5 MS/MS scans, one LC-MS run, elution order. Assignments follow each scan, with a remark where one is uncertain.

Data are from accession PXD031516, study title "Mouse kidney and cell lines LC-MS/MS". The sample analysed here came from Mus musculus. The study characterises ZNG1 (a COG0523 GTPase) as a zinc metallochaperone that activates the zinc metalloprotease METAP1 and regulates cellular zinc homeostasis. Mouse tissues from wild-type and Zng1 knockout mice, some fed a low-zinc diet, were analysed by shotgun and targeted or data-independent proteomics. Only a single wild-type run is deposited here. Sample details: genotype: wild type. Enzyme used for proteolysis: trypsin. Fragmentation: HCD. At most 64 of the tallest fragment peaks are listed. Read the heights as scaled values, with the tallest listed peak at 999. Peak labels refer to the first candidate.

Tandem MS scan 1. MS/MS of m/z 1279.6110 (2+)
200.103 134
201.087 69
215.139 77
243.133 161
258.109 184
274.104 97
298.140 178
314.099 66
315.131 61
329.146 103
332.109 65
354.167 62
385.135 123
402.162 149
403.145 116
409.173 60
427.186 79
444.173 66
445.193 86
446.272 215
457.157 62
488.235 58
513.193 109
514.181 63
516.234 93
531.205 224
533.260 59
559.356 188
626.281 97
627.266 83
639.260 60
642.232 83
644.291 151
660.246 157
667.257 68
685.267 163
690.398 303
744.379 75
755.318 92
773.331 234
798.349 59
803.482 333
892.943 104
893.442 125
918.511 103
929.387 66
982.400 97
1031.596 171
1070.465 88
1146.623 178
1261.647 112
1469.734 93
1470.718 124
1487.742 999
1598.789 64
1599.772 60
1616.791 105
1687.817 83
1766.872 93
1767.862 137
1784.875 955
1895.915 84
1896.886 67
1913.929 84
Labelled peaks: y4 at 446.272; y5 +L at 559.356; y6 +M at 690.398; y7 +I at 803.482; y8 +D at 918.511; y9 +L at 1031.596; y10 +D at 1146.623; y11 +D at 1261.647; y13 +PE at 1487.742; y13^2+ at 744.379; y14 +E at 1616.791; y15 +A at 1687.817; y16 +P at 1784.875; y16^2+ at 892.943; y17 +E at 1913.929; b2 +IE at 243.133; b4 +SD at 445.193; b5 +A at 516.234; b6 +Q at 644.291; b7 +E at 773.331; b10 +PAE at 1070.465; y13-H2O at 1469.734; y13-NH3 at 1470.718; y14-H2O at 1598.789; y14-NH3 at 1599.772; y16-H2O at 1766.872; y16-NH3 at 1767.862; y17-H2O at 1895.915; y17-NH3 at 1896.886; b4-H2O at 427.186; b6-H2O at 626.281; b6-NH3 at 627.266; b7-H2O at 755.318; a2 at 215.139; a5 at 488.235; AQ internal at 200.103; AE internal at 201.087; QE internal at 258.109; SDA internal at 274.104; EPA internal at 298.140; ESD-H2O internal at 314.099; DAQ internal at 315.131; AQE internal at 329.146; ESD internal at 332.109; SDAQ internal at 402.162; ESDA internal at 403.145; DAQE internal at 444.173; PEDD internal at 457.157; PAEPED internal at 639.260; PEDDLD internal at 685.267; y16^2+ isotope at 893.442
Suggested sequence: IESDAQEPAEPEDDLDIMLGNKK with an M+1 precursor (0.99)
Calculated monoisotopic mass: 2556.1901 Da
Organism: Mus musculus
Residues whose order the peaks leave open: I1-E2, S3-D4, P11-E12, G20-K23

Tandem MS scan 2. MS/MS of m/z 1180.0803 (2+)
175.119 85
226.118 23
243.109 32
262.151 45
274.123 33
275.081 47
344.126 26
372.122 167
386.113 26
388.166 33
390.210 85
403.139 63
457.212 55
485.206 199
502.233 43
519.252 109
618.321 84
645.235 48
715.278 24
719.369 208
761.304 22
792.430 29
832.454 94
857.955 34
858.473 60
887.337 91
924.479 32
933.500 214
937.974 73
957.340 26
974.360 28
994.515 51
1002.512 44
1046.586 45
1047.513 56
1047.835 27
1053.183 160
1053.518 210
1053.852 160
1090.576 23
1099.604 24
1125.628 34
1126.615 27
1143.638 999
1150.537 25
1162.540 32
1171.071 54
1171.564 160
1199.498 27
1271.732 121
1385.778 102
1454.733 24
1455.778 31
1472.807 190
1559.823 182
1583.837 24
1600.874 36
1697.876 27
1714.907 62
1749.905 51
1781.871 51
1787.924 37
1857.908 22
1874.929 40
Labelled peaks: y1 +R at 175.119; y2 +S at 262.151; y3 +Q at 390.210; y4 +E at 519.252; y5 +V at 618.321; y6 +T at 719.369; y7 +L at 832.454; y8 +T at 933.500; y9 +I at 1046.586; y10 +P at 1143.638; y11 +K at 1271.732; y12 +N at 1385.778; y13 +S at 1472.807; y14 +Q at 1600.874; y15 +N at 1714.907; y15^2+ at 857.955; y16 +C(cam) at 1874.929; y16^2+ at 937.974; y17^2+ +L at 994.515; b3 +C(pyrocam)EV at 372.122; b4 +L at 485.206; b5 +C(cam) at 645.235; b7 +NQ at 887.337; y10-H2O at 1125.628; y10-NH3 at 1126.615; y13-NH3 at 1455.778; y14-NH3 at 1583.837; y14-NH3^2+ at 792.430; y15-NH3 at 1697.876; y16-NH3 at 1857.908; b8-NH3 at 957.340; a3 at 344.126; a4 at 457.212; prec-H2O^2+ at 1171.071; prec-NH3^2+ at 1171.564; NQ internal at 243.109; LC(cam) internal at 274.123; C(cam)N internal at 275.081; LC(cam)N internal at 388.166; C(cam)NQ internal at 403.139; EVLC(cam) internal at 502.233
Suggested sequence: C(pyrocam)EVLC(cam)NQSNKPITLTVEQSR (0.70); another sequence or form (0.30)

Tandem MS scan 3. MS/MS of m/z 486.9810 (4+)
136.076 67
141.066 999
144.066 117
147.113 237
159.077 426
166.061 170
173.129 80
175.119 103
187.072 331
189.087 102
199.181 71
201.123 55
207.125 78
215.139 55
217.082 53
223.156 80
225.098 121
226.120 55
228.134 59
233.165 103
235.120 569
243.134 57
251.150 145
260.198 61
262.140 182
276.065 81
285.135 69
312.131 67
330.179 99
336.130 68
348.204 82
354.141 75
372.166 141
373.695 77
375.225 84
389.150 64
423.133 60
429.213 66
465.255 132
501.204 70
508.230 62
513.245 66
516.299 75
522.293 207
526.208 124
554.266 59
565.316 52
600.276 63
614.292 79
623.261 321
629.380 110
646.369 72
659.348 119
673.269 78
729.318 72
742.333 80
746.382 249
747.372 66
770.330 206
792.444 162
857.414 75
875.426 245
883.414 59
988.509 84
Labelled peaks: y1 +K at 147.113; y2 +D at 262.140; y3 +L at 375.225; y4 +F at 522.293; y5 +H at 659.348; y5^2+ at 330.179; y6 +S at 746.382; y6^2+ at 373.695; y7 +E at 875.426; y8 +L at 988.509; y13^3+ at 554.266; b2 +AD at 187.072; y7-H2O at 857.414; y7-H2O^2+ at 429.213; a2 at 159.077; ESH-H2O internal at 336.130; PHL internal at 348.204; ESH internal at 354.141; SHF internal at 372.166; LC(cam)D internal at 389.150; C(cam)DF internal at 423.133; PHLC(cam) internal at 508.230; HFLD internal at 513.245; HLC(cam)D internal at 526.208; PHLC(cam)D internal at 623.261; PHLC(cam)DF internal at 770.330
Suggested sequence: ADPHLC(cam)DFLESHFLDK with an M+1 precursor (0.99)
Calculated monoisotopic mass: 1942.8883 Da
Organism: Mus musculus
Residues whose order the peaks leave open: A1-D2, H4-F8

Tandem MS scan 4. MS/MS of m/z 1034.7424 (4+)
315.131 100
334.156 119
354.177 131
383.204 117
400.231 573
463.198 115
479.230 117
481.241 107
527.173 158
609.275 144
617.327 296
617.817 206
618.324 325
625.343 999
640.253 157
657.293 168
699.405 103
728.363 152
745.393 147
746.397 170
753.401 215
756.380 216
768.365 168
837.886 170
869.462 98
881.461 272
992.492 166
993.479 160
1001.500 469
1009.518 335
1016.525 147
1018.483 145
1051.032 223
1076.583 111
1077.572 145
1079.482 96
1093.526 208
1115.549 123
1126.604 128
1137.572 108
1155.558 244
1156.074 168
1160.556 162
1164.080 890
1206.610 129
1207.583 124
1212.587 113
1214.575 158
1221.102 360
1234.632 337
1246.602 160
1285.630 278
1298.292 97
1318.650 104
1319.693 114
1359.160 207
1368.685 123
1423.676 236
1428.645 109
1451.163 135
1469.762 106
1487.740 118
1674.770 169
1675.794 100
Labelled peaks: y3 +PQR at 400.231; y5 +PQ at 625.343; y6 +Q at 753.401; y7 +Q at 881.461; y8 +Q at 1009.518; y9 +Q at 1137.572; y10 +P at 1234.632; y10^2+ at 617.817; y16^2+ at 1001.500; y17^2+ +V at 1051.032; y18^2+ +E at 1115.549; y19^2+ +P at 1164.080; y20^2+ +N at 1221.102; y21^2+ +E at 1285.630; y22^2+ +F at 1359.160; y23^2+ +E at 1423.676; y24^2+ +K at 1487.740; b4 at 315.131; b25^2+ at 1451.163; y3-NH3 at 383.204; y8-NH3 at 992.492; y19-NH3^2+ at 1155.558; y20-NH3^2+ at 1212.587; b6-NH3 at 527.173; b7-NH3 at 640.253; QQP internal at 354.177; PREEQQ internal at 768.365; y10^2+ isotope at 618.324
Suggested sequence: GGEADNLDEFLKEFENPEVPREEQQPQQQQPQPQR with an M+1 precursor (0.99)
Calculated monoisotopic mass: 4133.9315 Da
Organism: Mus musculus
Residues whose order the peaks leave open: G1-A4, D5-L11, P20-Q25, P31-Q32, P33-R35

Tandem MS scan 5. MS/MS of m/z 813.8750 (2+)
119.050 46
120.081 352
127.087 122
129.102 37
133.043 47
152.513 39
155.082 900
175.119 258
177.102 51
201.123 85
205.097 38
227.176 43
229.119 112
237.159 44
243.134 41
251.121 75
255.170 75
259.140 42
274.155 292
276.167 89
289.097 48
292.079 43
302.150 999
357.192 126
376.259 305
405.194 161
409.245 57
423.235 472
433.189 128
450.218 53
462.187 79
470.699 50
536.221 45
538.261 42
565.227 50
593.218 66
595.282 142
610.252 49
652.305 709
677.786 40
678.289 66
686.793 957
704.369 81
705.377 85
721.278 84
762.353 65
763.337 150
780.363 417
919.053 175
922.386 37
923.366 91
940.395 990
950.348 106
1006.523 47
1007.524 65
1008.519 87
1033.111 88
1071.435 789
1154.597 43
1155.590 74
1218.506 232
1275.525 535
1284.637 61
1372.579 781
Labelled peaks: y1 +R at 175.119; y2 +T at 276.167; y3 +F at 423.235; y4 +D at 538.261; y5 +G at 595.282; y6 +G at 652.305; y7 +Q at 780.363; y8 +C(cam) at 940.395; y8^2+ at 470.699; y9 +M at 1071.435; y9^2+ at 536.221; y10 +F at 1218.506; y11 +G at 1275.525; y12 +P at 1372.579; y12^2+ at 686.793; b2 +(fo)-II at 255.170; b4 +PG at 409.245; y2-NH3 at 259.140; y7-H2O at 762.353; y7-NH3 at 763.337; y8-H2O at 922.386; y8-NH3 at 923.366; y8-NH3^2+ at 462.187; y12-H2O^2+ at 677.786; b2-H2O at 237.159; a2 at 227.176; PG-CO internal at 127.087; PG internal at 155.082; GF-CO internal at 177.102; GF internal at 205.097; C(cam)Q internal at 289.097; MC(cam) internal at 292.079; PGF internal at 302.150; PGFM internal at 433.189; PGFMC(cam) internal at 593.218; PGFMC(cam)Q internal at 721.278; F immonium at 120.081; C(cam) immonium at 133.043
Suggested sequence: (fo)-IIPGFMC(cam)QGGDFTR (0.85); another sequence or form (0.15)
Calculated monoisotopic mass: 1625.7330 Da
Organism: Mus musculus
Residues whose order the peaks leave open: I1-I2